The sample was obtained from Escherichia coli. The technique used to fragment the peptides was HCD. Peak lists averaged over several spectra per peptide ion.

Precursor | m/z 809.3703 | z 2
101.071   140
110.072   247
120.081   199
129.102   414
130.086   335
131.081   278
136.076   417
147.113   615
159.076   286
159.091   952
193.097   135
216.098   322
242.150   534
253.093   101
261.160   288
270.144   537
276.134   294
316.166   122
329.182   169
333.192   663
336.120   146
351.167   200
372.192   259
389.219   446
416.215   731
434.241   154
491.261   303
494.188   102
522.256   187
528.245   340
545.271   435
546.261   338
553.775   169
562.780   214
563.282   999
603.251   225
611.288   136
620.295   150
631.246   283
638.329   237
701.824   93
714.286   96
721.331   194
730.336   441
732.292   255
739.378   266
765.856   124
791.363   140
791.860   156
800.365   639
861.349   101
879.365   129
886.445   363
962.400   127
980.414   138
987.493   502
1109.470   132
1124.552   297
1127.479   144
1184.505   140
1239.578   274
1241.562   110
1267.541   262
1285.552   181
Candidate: SAGYDHTFTFGTWK
Estimated confidence: 0.99
Not ruled out: n/a
Formula: C76H100N18O22
Share of listed intensity explained: 65%
Residues whose order the peaks leave open: none
Fragment annotation: immonium W at 159.091 | y(2) at 333.192 | precursor-H2O(2+) at 800.365 | y(1) at 147.113 | y(8) at 987.493 | y(12)(2+) at 730.336 | immonium Y at 136.076 | y(1)-H2O at 129.102 | y(7) at 886.445 | y(1)-NH3 at 130.086 | b(3) at 216.098 | y(4) at 491.261 | y(9) at 1124.552 | b(2) at 159.076 | b(6) at 631.246 | a(2) at 131.081 | y(10) at 1239.578 | y(6) at 739.378 | b(12)-H2O at 1267.541 | b(7) at 732.292 | immonium H at 110.072 | y(5) at 638.329 | a(6) at 603.251 | y(9)(2+) at 562.780 | immonium F at 120.081 | y(12)-H2O(2+) at 721.331 | b(12) at 1285.552 | y(9)-H2O(2+) at 553.775 | y(3) at 434.241 | y(10)(2+) at 620.295 | internal GYD at 336.120 | b(10) at 1127.479 | b(11) at 1184.505 | b(9) at 980.414 | y(10)-H2O(2+) at 611.288 | b(10)-H2O at 1109.470 | b(8) at 879.365 | b(9)-H2O at 962.400 | y(13)(2+) at 765.856 | y(2)-NH3 at 316.166 | b(5) at 494.188 | b(8)-H2O at 861.349 | internal DH at 253.093 | b(7)-H2O at 714.286 | y(11)(2+) at 701.824